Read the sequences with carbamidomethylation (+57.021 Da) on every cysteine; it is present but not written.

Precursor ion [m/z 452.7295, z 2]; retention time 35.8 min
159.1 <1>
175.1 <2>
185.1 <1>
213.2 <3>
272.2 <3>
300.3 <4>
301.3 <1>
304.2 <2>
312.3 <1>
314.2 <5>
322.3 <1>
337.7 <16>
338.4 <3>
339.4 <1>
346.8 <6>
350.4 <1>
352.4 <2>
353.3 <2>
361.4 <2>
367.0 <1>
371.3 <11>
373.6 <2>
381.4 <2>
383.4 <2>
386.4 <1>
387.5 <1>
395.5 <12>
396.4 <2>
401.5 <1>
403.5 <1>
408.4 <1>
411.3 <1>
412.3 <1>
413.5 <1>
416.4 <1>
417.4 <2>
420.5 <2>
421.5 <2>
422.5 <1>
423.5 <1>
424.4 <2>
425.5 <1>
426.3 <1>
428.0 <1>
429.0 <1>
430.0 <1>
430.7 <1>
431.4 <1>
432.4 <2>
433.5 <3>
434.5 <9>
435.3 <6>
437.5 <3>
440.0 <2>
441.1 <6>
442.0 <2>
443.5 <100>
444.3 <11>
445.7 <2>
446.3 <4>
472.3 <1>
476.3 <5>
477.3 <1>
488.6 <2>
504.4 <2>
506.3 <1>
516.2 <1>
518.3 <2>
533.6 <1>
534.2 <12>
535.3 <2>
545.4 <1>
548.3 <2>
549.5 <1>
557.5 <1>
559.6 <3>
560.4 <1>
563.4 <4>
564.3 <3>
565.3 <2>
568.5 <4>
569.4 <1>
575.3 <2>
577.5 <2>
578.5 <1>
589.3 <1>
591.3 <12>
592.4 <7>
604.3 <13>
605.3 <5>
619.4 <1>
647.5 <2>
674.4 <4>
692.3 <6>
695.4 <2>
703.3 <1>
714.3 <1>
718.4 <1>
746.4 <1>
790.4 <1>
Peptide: DPTGYPVR [0.99]
Mods: none; Formula: C40H61N11O13; Calculated mass: 903.4450 Da; Matched intensity: 48%; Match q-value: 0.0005; Neutral mass: 903.444 Da
Fragment matches: 443.5 prec-H2O++; 337.7 y6-H2O++; 395.5 y7++; 534.2 b5 or y4; 591.3 y5; 371.3 y3; 692.3 y6; 346.8 y6++; 314.2 b3; 674.4 y6-H2O; 213.2 b2

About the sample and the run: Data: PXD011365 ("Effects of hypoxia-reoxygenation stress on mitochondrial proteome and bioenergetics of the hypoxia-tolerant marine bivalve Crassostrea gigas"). The material is from Magallana gigas. Cleavage enzyme: trypsin. The peptide ions were fragmented by CID. Low-resolution MS/MS; allow 0.5 m/z on fragment masses.